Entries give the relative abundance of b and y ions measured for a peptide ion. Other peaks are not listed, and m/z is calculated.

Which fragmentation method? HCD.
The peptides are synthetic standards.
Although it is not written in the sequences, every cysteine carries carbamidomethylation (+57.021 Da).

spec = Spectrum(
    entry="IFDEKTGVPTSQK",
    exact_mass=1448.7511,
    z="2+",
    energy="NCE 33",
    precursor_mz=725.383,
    peakList=[(147.1128, 120, "y1"), (261.1598, 140, "b2"), (275.1714, 70, "y2"), (362.2034, 160, "y3"), (376.1867, 230, "b3"), (463.2511, 60, "y4"), (473.2718, 60, "y9++"), (505.2293, 90, "b4"), (537.7931, 80, "y10++"), (560.3038, 999, "y5"), (595.3066, 150, "y11++"), (633.3243, 50, "b5"), (659.3723, 60, "y6"), (668.8408, 230, "y12++"), (716.3937, 330, "y7"), (734.3719, 70, "b6"), (791.3934, 40, "b7"), (817.4414, 440, "y8"), (890.4618, 160, "b8"), (945.5364, 170, "y9"), (1074.5790, 90, "y10"), (1088.5623, 20, "b10"), (1175.5942, 20, "b11"), (1189.6060, 200, "y11"), (1303.6528, 10, "b12"), (1336.6743, 30, "y12")]
)

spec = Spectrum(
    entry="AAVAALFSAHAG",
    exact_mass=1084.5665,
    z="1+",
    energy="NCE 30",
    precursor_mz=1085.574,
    peakList=[(242.1499, 220, "b3"), (284.1353, 999, "y3"), (313.1870, 300, "b4"), (355.1725, 300, "y4"), (384.2242, 799, "b5"), (442.2045, 519, "y5"), (497.3082, 699, "b6"), (589.2729, 410, "y6"), (644.3766, 300, "b7"), (702.3569, 200, "y7"), (731.4086, 180, "b8"), (773.3940, 140, "y8"), (802.4457, 150, "b9"), (844.4312, 120, "y9"), (939.5047, 629, "b10"), (1010.5418, 509, "b11")]
)

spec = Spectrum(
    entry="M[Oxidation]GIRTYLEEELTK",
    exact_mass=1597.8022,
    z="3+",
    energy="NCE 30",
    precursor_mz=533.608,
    peakList=[(147.1128, 420, "y1"), (205.0641, 40, "b2"), (248.1605, 490, "y2"), (318.1482, 40, "b3"), (361.2445, 220, "y3"), (369.6838, 140, "b6++"), (426.2258, 30, "b7++"), (490.2871, 260, "y4"), (555.2684, 30, "b9++"), (619.3297, 569, "y5"), (641.3379, 220, "y10++"), (697.8799, 250, "y11++"), (726.3907, 619, "y12++"), (738.3604, 519, "b6"), (748.3723, 999, "y6"), (851.4444, 140, "b7"), (861.4564, 410, "y7"), (980.4870, 90, "b8"), (1238.5721, 30, "b10")]
)